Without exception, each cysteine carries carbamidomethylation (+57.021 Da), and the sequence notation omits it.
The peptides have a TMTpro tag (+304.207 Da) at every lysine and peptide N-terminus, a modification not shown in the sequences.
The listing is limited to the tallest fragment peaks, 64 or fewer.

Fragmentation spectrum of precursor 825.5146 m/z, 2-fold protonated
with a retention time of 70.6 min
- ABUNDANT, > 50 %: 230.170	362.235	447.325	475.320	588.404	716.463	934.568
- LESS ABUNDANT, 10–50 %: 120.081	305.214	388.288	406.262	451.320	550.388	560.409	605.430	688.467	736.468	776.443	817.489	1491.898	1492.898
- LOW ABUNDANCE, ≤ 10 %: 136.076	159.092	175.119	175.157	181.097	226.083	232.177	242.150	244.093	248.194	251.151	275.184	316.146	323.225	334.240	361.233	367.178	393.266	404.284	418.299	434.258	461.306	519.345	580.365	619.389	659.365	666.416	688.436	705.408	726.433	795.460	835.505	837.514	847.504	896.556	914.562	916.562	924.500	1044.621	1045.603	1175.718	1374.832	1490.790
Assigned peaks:
550.388	y2+ +KV
736.468	y3+ +W
837.514	y4+ +T
934.568	y5+ +P
1175.718	y7+ +LQ
362.235	b1+ +G
475.320	b2+ +I
588.404	b3+ +L
716.463	b4+ +Q
914.562	b6+ +PT
916.562	y5-H2O+
1044.621	y6-H2O+
1045.603	y6-NH3+
896.556	b6-H2O+
334.240	a1+
447.325	a2+
560.409	a3+
688.467	a4+
242.150	LQ internal
619.389	WK internal
817.489	PTWK internal
159.092	imm W
305.214	tag ion
Rank 1: GILQPTWKV
Confidence: 0.99
Modified residues: only the fixed ones | Elemental formula: C66[13C]14H130N14[15N]4O18 | Organism: Rattus norvegicus

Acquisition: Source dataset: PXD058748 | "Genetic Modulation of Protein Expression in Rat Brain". Organism of origin: Rattus norvegicus. Experimental condition: material: whole brain. Peptides were produced with trypsin as the protease. The mass spectrometer used was Orbitrap Fusion, with HCD as the fragmentation method.